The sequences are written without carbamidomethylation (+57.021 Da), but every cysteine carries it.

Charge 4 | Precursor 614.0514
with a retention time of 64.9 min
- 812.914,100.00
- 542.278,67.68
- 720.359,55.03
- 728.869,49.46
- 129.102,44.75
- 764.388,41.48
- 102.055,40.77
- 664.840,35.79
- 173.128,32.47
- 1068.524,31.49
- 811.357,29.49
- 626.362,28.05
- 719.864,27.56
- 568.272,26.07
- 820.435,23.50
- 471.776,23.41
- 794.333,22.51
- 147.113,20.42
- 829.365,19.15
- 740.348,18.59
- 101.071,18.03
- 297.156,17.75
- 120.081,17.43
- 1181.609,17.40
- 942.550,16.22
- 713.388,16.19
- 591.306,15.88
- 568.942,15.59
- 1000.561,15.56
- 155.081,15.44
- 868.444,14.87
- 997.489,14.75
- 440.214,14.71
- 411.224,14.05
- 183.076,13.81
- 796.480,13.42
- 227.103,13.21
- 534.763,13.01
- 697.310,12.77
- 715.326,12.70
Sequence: EAKEQENPAQFLAEKEAEYTK
Confidence: 99%
Modifications: none | Molecular formula: C107H165N27O39 | Theoretical neutral mass: 2452.1758 Da | Precursor mass error: +0.3 ppm | Cleavages seen: 11 of 20 | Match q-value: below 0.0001 | Measured neutral mass: 2452.176 Da
Ions assigned: y14^2 (812.914), y14^3 (542.278), y12-17^2 (720.359), y1-18 (129.102), y13^2 (764.388), a1 (102.055), y11^2 (664.840), y9 (1068.524), b7-18 (811.357), b5-18 (568.272), y1 (147.113), b7 (829.365), y6 (740.348), Q immonium (101.071), PAQ internal (297.156), F immonium (120.081), y10 (1181.609), y10^2 (591.306), y7 (868.444), y8 (997.489), b4-18 (440.214), y3 (411.224), b2-18 (183.076), y9^2 (534.763), b6-18 (697.310), b6 (715.326)

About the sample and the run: Protein digestion was performed with trypsin. Instrument and fragmentation method: Orbitrap Exploris 480, HCD.